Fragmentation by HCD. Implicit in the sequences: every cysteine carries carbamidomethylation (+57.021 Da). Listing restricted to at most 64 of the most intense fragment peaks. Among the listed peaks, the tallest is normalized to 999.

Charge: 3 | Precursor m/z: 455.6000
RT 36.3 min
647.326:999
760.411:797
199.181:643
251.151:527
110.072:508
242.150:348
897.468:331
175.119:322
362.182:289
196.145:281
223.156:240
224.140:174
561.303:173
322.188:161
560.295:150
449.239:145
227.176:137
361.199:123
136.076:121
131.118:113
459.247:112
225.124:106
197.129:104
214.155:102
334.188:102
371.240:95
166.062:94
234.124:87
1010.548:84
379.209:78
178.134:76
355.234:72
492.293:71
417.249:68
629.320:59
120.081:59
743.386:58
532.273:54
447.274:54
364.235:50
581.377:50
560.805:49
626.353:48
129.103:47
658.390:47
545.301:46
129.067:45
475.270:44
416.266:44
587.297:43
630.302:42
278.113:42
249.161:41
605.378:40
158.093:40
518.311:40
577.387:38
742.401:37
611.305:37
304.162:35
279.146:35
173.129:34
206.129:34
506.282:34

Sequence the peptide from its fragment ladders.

Given a precursor m/z of 455.6000 and a charge of 3+, the neutral mass equals 1363.778 Da.

y series | from C-terminus | start H2O + H+ (19.018):
y1 175.119: +156.101 = R
y2 322.188: +147.069 = F
y3 459.247: +137.059 = H
y4 560.295: +101.048 = T
y5 647.326: +87.031 = S
y6 760.411: +113.085 = L/I
y7 897.468: +137.057 = H
y8 1010.548: +113.080 = L/I
Gap between the last y ion and the whole peptide (MH+): 354.24 = unidentified residues

Starting from a proton (1.007), the b series reads from the N-terminus:
b2 227.176: +226.169 = possibly L/I + L/I
b3 355.234: +128.058 = Q
b5 605.378: +250.144 = a gap, perhaps H + L/I

Together the steps give {226.169}QLHLSTHFR, with each open stretch written as its mass. Read L as L or I.

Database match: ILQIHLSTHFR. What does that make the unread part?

226.169: IL, 226.168 by calculation
Peptide mass: 1363.772 Da (calculated).

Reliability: 0.99
Labelled peaks: 110.072 imm(H); 120.081 imm(F); 158.093 y1-NH3+; 175.119 y1+; 199.181 a2+; 214.155 int(LQ-CO); 223.156 int(IH-CO); 227.176 b2+; 242.150 int(LQ); 251.151 int(IH); 322.188 y2+; 355.234 b3+; 364.235 int(IHL); 379.209 int(QIH); 449.239 y7++; 459.247 y3+; 492.293 int(LQIH); 560.295 y4+; 560.805 y9-H2O++; 561.303 y9-NH3++; 577.387 a5+; 605.378 b5+; 626.353 y10++; 629.320 y5-H2O+; 630.302 y5-NH3+; 647.326 y5+; 742.401 y6-H2O+; 743.386 y6-NH3+; 760.411 y6+; 897.468 y7+; 1010.548 y8+